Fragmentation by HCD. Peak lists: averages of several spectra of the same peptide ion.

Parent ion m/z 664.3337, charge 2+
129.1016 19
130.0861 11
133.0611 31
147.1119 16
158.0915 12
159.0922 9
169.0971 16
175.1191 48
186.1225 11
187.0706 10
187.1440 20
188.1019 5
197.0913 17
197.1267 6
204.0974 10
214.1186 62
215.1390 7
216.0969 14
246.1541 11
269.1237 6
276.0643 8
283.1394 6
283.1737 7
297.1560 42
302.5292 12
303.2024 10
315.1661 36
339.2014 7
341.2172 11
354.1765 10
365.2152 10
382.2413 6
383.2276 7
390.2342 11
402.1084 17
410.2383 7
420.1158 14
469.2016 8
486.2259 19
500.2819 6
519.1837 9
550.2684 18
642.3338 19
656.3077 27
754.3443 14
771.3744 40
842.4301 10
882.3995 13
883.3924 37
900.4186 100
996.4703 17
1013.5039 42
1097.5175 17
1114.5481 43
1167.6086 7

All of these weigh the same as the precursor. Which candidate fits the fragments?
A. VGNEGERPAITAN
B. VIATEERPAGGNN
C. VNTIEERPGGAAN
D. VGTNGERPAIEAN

Candidate C. Matched b and y ions: 2 for A, 1 for B, 11 for C and 2 for D.

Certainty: 0.99
Peak identities:
y9	900.4186
b2	214.1186
y11	1114.5481
y10	1013.5039
b3-H2O	297.1560
y8	771.3744
y9-NH3	883.3924
b3	315.1661
y1	133.0611
int. TI-CO	187.1440
y6	486.2259
y7	642.3338
y11-NH3	1097.5175
b2-NH3	197.0913
y10-NH3	996.4703
int. NT	216.0969
y8-NH3	754.3443
y9-H2O	882.3995
a2	186.1225
y2-NH3	187.0706
y2	204.0974
b7	842.4301
int. PGGAA	354.1765
y6-NH3	469.2016
b4-H2O	410.2383
int. TI	215.1390
int. PGGA	283.1394
int. TI-H2O	197.1267
int. NT-CO	188.1019